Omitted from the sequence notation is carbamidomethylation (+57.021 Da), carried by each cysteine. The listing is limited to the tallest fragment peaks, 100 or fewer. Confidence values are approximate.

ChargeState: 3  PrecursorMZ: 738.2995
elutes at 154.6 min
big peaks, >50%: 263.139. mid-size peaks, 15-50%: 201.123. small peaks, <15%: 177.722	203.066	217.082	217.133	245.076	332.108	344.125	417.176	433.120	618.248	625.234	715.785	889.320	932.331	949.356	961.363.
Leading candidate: DESPFGDSNPMDISDDDLPF (prob. 60%)
Peaks accounted for: int(IS) at 201.12; int(DS) at 203.07; a2 at 217.08; b2 at 245.08; y2 at 263.14; b3 at 332.11; int(PMD) at 344.13; int(PFGD) at 417.18; int(SDDD) at 433.12; int(PFGDSN) at 618.25; b9-17 at 932.33; b9 at 949.36

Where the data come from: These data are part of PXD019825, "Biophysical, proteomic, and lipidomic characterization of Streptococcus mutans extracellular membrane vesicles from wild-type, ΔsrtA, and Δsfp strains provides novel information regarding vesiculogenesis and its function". Taxonomy: Streptococcus mutans serotype C. Sample conditions: material: cytoplasmic membrane; medium: Terleckyj defined medium; genotype: srtA deletion. The digesting enzyme was trypsin. Which instrument? Q Exactive HF.